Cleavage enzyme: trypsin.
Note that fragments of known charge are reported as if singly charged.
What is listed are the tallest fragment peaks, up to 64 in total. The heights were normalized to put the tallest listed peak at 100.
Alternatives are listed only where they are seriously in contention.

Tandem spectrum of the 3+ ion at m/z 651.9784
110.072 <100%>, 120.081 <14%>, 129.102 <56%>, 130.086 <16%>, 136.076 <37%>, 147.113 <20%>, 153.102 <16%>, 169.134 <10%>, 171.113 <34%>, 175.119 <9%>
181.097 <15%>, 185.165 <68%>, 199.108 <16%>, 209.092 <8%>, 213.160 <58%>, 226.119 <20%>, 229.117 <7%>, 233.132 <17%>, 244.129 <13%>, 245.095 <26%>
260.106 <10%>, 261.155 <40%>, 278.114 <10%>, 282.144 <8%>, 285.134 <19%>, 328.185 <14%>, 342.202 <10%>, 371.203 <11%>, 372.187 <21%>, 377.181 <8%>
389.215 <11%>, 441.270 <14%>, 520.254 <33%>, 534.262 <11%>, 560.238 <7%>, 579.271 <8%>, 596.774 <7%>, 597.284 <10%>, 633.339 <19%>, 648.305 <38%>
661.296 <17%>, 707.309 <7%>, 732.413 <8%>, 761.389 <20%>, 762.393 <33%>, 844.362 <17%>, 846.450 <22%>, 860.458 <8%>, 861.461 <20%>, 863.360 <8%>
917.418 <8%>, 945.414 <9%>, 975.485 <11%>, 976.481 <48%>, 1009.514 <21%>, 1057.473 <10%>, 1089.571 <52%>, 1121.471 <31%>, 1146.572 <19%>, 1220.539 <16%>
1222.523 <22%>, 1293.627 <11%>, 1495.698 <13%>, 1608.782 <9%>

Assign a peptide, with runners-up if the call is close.
TPM[+15.9949]ISDFHYNVIMQNK
Confidence in the match: secure, 99%

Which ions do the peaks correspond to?
imm H at 110.072, imm F at 120.081, y1-H2O+ at 129.102, y1-NH3+ at 130.086, imm Y at 136.076, y1+ at 147.113, a2+ at 171.113, b2-H2O+ at 181.097, int. VI-CO at 185.165, b2+ at 199.108, int. VI at 213.160, y2-NH3+ at 244.129, int. PM[+15.9949] at 245.095, int. MQ at 260.106, y2+ at 261.155, int. YN at 278.114, b3-CH4SO+ at 282.144, int. FH at 285.134, y3-H2O+ at 371.203, y3-NH3+ at 372.187, int. YNV at 377.181, y3+ at 389.215, y4+ at 520.254, int. PM[+15.9949]ISD at 560.238, b6-CH4SO+ at 597.284, y5+ at 633.339, int. PM[+15.9949]ISDF at 707.309, y6+ at 732.413, y7+ at 846.450, a8+ at 917.418, b8+ at 945.414, y8+ at 1009.514, y9+ at 1146.572, b10+ at 1222.523, y12+ at 1495.698, y13+ at 1608.782

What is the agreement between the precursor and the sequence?
The calculated m/z is 651.9781, so the error is +0.5 ppm.

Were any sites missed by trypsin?
No, none.